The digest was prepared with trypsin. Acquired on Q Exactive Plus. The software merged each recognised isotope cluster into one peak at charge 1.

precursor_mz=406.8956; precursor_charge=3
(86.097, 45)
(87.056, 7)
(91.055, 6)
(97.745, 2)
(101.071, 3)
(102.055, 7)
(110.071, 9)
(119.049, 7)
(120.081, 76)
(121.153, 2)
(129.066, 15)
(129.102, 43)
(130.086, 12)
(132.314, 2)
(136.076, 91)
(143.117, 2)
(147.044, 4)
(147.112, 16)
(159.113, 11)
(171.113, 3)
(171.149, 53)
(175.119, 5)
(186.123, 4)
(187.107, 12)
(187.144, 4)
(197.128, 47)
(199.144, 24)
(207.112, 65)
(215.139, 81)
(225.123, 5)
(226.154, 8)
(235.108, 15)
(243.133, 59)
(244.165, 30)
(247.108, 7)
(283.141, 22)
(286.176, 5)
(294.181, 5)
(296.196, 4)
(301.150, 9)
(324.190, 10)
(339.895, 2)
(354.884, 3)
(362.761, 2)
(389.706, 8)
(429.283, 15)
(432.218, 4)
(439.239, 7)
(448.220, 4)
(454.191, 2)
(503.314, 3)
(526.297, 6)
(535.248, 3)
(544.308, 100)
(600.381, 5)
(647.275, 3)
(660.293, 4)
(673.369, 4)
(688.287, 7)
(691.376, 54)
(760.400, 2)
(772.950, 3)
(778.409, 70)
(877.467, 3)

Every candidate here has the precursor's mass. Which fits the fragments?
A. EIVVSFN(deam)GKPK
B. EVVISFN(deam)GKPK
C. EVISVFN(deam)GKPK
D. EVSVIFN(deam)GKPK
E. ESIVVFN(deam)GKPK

Answer: A, EIVVSFN(deam)GKPK. Tally of matched b and y ions: 10 for A, 7 for B, 7 for C, 5 for D and 5 for E.

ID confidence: 99%
Interpreted peaks: y1 = 147.112, y2 = 244.165, y4 = 429.283, y5 = 544.308, y6 = 691.376, y7 = 778.409, y7^2 = 389.706, y8 = 877.467, y8^2 = 439.239, b2 = 243.133, y1-H2O = 129.102, y1-NH3 = 130.086, y2-H2O = 226.154, y7-H2O = 760.400, b2-H2O = 225.123, b3-H2O = 324.190, a1 = 102.055, a2 = 215.139, VS-CO internal = 159.113, VV-CO internal = 171.149, GK internal = 186.123, VS internal = 187.107, VV internal = 199.144, SF-CO internal = 207.112, SF internal = 235.108, VVS internal = 286.176, N(deam)GK internal = 301.150, FN(deam)GK internal = 448.220, imm L/I = 86.097, imm F = 120.081